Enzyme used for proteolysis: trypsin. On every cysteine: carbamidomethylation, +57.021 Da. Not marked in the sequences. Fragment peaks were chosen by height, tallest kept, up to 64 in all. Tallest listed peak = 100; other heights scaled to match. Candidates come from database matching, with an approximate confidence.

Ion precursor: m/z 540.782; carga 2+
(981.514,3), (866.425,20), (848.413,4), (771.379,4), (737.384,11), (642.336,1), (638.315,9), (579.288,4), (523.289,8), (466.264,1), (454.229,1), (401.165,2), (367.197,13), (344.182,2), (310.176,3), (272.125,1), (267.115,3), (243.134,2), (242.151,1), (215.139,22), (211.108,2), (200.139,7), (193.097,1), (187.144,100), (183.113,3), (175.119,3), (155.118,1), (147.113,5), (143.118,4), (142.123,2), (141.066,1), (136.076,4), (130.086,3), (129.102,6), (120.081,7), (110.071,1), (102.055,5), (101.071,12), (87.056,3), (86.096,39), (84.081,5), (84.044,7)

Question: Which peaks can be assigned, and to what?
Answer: 187.14 [a2], 86.10 [immonium L/I], 215.14 [b2], 866.43 [y8], 367.20 [y3], 737.38 [y7], 638.32 [y6], 523.29 [y5], 84.04 [immonium E-H2O], 129.10 [y1-H2O], 147.11 [y1], 102.06 [immonium E], 84.08 [immonium K-NH3], 848.41 [y8-H2O], 136.08 [immonium Y], 310.18 [y2], 130.09 [y1-NH3], 243.13 [internal LE], 401.17 [internal EVN[+0.9840]G], 344.18 [b3], 272.13 [internal VN[+0.9840]G], 466.26 [y4]

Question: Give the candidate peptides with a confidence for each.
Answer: {"TLEVN[+0.9840]GVGYK": "99%"}

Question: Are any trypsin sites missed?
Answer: No missed cleavages.

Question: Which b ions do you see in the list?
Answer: b2 and b3.

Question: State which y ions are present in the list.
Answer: y1, y2, y3, y4, y5, y6, y7 and y8.